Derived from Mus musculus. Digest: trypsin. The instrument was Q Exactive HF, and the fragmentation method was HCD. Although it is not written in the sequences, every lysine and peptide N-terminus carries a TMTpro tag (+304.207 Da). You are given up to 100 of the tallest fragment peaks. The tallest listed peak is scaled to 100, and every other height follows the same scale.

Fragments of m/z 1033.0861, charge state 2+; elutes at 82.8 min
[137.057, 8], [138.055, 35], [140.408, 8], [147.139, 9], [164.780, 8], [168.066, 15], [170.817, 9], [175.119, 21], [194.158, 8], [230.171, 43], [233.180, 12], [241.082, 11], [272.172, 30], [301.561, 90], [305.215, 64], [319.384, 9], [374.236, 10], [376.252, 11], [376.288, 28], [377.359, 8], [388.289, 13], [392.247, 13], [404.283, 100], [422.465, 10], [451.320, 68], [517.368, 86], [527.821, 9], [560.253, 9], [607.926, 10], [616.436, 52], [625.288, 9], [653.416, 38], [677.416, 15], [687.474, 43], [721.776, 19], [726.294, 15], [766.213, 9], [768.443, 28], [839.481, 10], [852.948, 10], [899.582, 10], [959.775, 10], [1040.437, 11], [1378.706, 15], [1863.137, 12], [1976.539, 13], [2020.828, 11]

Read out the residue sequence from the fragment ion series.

Neutral precursor mass: 2064.158 Da, from m/z 1033.0861 at charge 2+.

The y series is read from the C-terminus and starts from water plus a proton (19.018):
y1 451.320: +432.302 = K(+304.21)
y3 653.416: +202.096 = possibly A + M, or C + V, or T + T (order not shown)
y4 768.443: +115.027 = tentatively D
y5 839.481: +71.038 = A
y 1378.706: +539.225 = unidentified residues
Interval from the last y ion to the full peptide (MH+): 686.46 = unidentified residues

Reading the b ions from the N-terminus, with a proton (1.007) as the start:
b1 404.283: +403.276 = V with the terminal +304.21
b2 517.368: +113.085 = L/I
b3 616.436: +99.068 = V
b4 687.474: +71.038 = A

The steps fix VLVA{539.225}A{115.027}{202.096}K, where a mass stands for residues that they leave open. Mass does not tell L from I, so L stands for either.

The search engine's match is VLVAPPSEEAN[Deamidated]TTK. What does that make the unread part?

The gap of 539.225 is PPSEE, calculated 539.223.
The gap of 115.027 is N[Deamidated], calculated 115.027.
The gap of 202.096 is TT, calculated 202.095.
Calculated mass 2064.160 Da; observed 2064.158 Da.

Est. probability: 99%
Matched peaks: whole tag = 305.215, a1 = 376.288, b1 = 404.283, y1 = 451.320, b2 = 517.368, b3 = 616.436, y3 = 653.416, b4 = 687.474, y4 = 768.443, y5 = 839.481, y10 = 1378.706